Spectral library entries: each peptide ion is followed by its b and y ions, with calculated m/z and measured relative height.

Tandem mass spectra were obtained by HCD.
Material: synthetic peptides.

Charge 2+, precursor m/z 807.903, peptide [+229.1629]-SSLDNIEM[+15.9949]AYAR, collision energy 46
175.119 63 y1
246.156 12 y2
317.202 26 b1
404.234 32 b2
409.219 9 y3
480.257 20 y4
517.318 19 b3
606.290 4 y10++
627.292 1 y5
632.345 90 b4
746.388 100 b5
859.472 19 b6
988.515 13 b7

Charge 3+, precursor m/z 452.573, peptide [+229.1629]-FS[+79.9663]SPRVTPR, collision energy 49
136.589 1 y2++
175.119 100 y1
272.172 60 y2
314.698 1 y5++
363.224 12 y6++
373.219 30 y3
377.239 35 b1
406.741 2 y7++
472.288 48 y4
492.249 1 b6++

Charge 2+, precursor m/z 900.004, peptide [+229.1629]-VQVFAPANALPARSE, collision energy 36
235.092 3 y2
329.239 95 b1
391.194 5 y3
457.297 100 b2
462.231 2 y4
556.366 54 b3
559.283 30 y5
672.367 7 y6
703.434 41 b4
743.405 5 y7
774.471 49 b5
782.962 8 b13++
826.478 3 b14++
857.448 3 y8
928.485 2 y9
942.561 3 b7
1025.537 34 y10
1056.604 3 b8
1096.575 16 y11
1127.641 8 b9
1240.725 7 b10
1243.643 18 y12
1342.711 7 y13
1470.770 5 y14

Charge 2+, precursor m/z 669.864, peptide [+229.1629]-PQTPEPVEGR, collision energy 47
175.119 53 y1
232.140 100 y2
361.183 11 y3
455.282 69 b2
460.251 4 y4
556.329 53 b3
557.304 99 y5
782.425 59 b5
783.400 40 y7
884.447 8 y8
1012.506 4 y9

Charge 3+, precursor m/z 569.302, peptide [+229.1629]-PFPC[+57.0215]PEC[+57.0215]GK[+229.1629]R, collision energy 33
175.119 31 y1
295.203 6 y3++
375.218 100 y4++
474.291 64 b2
488.266 15 y6++
568.281 3 y7++
571.344 2 b3
589.398 2 y3
616.807 96 y8++
690.342 15 y9++
731.375 26 b4
749.429 4 y4
766.394 25 b9++
957.470 21 b6
975.524 9 y6
1232.608 12 y8

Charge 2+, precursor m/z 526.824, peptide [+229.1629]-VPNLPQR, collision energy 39
175.119 41 y1
303.178 2 y2
329.239 84 b1
362.709 2 y6++
400.230 17 y3
426.291 1 b2
513.314 6 y4
540.334 35 b3
627.357 4 y5
653.418 32 b4
724.410 100 y6